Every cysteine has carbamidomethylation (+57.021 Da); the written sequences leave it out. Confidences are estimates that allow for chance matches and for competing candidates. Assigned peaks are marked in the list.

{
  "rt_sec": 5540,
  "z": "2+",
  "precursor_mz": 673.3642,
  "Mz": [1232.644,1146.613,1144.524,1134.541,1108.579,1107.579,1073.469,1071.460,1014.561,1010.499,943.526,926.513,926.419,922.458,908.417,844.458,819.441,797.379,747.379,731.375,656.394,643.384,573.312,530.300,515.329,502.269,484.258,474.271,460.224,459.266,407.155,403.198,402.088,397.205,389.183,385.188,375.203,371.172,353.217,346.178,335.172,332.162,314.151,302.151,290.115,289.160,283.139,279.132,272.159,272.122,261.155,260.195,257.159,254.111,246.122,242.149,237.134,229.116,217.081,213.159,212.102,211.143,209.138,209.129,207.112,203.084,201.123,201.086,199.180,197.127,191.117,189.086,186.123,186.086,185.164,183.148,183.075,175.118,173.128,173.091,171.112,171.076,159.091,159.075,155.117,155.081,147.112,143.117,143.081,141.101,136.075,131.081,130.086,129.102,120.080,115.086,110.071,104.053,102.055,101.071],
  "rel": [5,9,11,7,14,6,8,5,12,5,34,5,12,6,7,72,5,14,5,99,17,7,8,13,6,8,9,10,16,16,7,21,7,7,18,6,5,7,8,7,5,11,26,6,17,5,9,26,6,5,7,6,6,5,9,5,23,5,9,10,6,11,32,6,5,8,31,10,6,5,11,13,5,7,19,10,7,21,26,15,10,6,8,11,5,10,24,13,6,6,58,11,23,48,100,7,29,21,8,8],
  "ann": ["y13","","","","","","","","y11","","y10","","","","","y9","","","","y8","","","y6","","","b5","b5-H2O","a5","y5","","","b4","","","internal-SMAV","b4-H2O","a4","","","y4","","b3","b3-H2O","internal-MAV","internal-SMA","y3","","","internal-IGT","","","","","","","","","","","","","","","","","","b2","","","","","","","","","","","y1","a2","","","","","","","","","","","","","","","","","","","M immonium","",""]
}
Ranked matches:
1) LSMAVIGTINGGGR 99%
Modified residues: none
Calculated monoisotopic mass: 1344.7184 Da
Precursor error: -3.4 ppm
Order not shown by the fragments: G7-T8

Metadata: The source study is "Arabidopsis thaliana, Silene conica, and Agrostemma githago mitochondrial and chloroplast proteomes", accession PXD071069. The protease used was trypsin. Spectra were recorded on Q Exactive HF using HCD fragmentation.